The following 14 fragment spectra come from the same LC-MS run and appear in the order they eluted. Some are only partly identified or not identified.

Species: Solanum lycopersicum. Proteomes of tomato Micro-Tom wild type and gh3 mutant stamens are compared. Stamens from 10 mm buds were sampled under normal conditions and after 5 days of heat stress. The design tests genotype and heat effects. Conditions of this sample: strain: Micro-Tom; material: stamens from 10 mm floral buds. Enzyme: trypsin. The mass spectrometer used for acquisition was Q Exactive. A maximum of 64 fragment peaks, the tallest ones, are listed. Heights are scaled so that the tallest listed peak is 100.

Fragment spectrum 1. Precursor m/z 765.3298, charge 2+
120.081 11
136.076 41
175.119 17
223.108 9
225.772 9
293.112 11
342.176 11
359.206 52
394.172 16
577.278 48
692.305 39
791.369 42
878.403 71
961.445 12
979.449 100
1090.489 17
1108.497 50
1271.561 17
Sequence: unassigned

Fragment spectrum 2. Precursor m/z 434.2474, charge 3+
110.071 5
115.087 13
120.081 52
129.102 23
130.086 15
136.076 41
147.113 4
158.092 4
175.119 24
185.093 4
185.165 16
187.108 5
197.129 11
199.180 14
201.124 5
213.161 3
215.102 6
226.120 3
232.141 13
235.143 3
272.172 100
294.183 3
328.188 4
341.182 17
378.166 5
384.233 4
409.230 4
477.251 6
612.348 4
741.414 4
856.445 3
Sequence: VLDVYVPKDPR
Confidence in the match: 65%
Interpreted peaks:
136.08,immonium Y
158.09,y1-NH3
175.12,y1
185.17,a2
187.11,internal-DV-CO
197.13,internal-VP
213.16,b2
215.10,internal-DV
272.17,y2
328.19,b3
341.18,internal-PKD
378.17,internal-DVY
612.35,y5

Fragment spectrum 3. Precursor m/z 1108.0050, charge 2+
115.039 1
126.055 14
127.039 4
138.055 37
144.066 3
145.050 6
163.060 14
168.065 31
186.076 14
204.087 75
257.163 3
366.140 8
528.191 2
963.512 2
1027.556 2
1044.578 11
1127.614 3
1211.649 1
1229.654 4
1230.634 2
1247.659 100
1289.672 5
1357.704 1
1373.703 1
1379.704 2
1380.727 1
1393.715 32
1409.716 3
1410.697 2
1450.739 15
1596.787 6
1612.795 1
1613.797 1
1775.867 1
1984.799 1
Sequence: no reliable match

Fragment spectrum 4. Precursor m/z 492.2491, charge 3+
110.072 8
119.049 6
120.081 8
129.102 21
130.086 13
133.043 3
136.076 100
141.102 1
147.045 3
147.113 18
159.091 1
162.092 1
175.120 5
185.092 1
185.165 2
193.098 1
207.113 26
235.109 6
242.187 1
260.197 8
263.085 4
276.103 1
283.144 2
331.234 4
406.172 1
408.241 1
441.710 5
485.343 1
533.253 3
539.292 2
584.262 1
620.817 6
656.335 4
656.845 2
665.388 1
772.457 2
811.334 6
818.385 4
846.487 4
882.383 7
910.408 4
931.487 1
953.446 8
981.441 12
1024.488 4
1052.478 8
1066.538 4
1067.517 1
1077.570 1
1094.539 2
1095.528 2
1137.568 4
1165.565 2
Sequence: not identified

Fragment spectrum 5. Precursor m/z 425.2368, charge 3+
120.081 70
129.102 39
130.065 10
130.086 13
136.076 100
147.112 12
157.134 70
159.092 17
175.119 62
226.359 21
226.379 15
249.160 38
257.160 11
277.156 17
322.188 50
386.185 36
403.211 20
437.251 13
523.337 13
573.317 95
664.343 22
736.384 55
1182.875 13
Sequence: no peptide assigned

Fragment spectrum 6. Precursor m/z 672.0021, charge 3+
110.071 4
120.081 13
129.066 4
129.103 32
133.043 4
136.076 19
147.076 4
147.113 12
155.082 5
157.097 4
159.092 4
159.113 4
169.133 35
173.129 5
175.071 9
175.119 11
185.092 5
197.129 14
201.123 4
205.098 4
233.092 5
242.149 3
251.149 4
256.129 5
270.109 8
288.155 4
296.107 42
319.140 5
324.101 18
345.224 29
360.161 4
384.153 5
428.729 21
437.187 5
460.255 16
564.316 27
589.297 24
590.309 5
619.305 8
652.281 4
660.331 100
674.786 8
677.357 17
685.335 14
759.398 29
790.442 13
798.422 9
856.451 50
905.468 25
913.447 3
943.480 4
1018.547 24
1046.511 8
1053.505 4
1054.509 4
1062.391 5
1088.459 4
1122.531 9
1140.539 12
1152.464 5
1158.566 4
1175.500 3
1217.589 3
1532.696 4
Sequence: no reliable match

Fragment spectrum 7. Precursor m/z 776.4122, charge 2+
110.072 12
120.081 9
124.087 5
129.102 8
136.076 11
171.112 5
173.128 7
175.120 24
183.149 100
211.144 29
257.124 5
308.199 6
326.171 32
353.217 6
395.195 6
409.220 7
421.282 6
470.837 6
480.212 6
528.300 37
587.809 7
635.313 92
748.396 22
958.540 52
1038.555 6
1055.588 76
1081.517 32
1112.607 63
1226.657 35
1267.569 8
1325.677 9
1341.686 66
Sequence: no peptide assigned

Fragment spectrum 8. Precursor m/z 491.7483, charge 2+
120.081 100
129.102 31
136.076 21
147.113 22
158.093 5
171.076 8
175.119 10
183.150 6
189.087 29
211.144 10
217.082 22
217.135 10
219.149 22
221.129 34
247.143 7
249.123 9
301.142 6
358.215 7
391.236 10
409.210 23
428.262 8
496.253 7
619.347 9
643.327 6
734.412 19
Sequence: SEFPIFDK
Confidence in the match: 70%
Interpreted peaks:
120.08,immonium F
129.10,y1-H2O
147.11,y1
183.15,internal-PI-CO
189.09,a2
211.14,internal-PI
217.08,b2
358.22,internal-FPI
409.21,y3
619.35,y5

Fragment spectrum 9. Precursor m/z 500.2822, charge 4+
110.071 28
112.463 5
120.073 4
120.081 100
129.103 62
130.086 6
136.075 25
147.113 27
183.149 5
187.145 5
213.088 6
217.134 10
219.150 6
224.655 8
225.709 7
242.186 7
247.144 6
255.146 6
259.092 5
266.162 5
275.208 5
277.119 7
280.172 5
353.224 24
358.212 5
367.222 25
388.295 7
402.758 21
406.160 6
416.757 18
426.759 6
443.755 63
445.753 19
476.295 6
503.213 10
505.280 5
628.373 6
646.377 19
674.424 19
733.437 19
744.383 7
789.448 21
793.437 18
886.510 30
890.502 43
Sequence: none found

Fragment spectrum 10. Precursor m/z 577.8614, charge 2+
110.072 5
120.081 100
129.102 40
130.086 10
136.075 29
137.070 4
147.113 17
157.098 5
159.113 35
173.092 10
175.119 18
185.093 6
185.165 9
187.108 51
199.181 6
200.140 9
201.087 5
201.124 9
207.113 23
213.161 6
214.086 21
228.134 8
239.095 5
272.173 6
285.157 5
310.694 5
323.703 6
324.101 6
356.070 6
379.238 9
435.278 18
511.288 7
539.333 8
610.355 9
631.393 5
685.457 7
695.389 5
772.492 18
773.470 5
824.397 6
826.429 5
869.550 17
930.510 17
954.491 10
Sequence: no confident match

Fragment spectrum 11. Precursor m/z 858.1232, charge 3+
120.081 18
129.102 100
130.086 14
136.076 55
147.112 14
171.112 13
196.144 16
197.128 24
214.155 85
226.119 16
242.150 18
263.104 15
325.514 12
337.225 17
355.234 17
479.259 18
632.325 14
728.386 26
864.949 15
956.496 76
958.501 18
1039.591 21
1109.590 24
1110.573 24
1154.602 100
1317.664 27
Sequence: QLLSTDGEGLLKYPTPQVIQEDK
Confidence in the match: 90%
Interpreted peaks:
129.10,y1-H2O
130.09,y1-NH3
136.08,immonium Y
147.11,y1
171.11,internal-GL
214.16,a2
226.12,internal-PQ
242.15,b2
337.23,b3-H2O
355.23,b3
632.33,y5
956.50,y8
1109.59,b11-H2O
1110.57,b11-NH3
1154.60,y10
1317.66,y11

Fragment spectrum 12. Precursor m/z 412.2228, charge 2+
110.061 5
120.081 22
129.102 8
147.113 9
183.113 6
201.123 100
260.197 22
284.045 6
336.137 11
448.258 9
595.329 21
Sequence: DLFGMLK
Confidence in the match: 85%
Interpreted peaks:
120.08,immonium F
129.10,y1-H2O
147.11,y1
201.12,a2
260.20,y2
336.14,internal-FGM
448.26,y4
595.33,y5

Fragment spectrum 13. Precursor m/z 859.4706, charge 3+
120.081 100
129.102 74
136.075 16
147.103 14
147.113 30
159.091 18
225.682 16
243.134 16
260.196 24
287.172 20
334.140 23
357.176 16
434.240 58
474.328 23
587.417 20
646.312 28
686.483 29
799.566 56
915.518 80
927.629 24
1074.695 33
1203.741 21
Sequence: unknown

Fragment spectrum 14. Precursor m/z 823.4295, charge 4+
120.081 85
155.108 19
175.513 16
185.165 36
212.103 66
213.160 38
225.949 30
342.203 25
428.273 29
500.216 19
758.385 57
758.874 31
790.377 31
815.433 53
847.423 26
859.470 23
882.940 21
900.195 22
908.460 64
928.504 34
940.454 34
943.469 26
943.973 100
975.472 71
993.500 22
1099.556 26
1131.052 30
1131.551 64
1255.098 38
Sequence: none found